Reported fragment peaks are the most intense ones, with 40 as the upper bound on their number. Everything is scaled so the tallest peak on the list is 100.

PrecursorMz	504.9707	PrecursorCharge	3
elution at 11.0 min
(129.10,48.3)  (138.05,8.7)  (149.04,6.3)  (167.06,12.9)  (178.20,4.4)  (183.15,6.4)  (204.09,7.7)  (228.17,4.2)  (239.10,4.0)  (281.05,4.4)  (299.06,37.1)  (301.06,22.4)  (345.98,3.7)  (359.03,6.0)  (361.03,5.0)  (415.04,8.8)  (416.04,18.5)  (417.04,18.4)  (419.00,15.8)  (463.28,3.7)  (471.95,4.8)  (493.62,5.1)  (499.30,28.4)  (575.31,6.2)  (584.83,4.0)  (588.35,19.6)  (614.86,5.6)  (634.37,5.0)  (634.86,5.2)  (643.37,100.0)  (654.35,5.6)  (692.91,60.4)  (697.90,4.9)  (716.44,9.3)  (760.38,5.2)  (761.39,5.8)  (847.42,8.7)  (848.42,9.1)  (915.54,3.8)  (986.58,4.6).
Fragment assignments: 588.35: y6 | 716.44: y7 +K | 915.54: y9 +AQ | 986.58: y10 +A | 614.86: y13++ +GGK | 643.37: y14++ +G | 692.91: y15++ +V | 228.17: b2 +KV | 463.28: b10++ | 634.37: y14-H2O++ | 634.86: y14-NH3++ | 499.30: p-NH3+++
Best match: KVGGGKAAQKGSRVAV
Probability correct: 0.90
Chemical formula: C64H117N23O19
Precursor mass error: +0.4 ppm
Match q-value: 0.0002
Stretches of unproven order: G4-K6, A8-Q9, G11-V16

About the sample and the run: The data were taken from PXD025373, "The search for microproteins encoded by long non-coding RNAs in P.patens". In terms of species, the sample is from Physcomitrium patens. Sample conditions: material: gametophore; extract: endogenous peptides. No protease digestion was performed before the peptides were measured. Instrument: Q Exactive HF; fragmentation: HCD.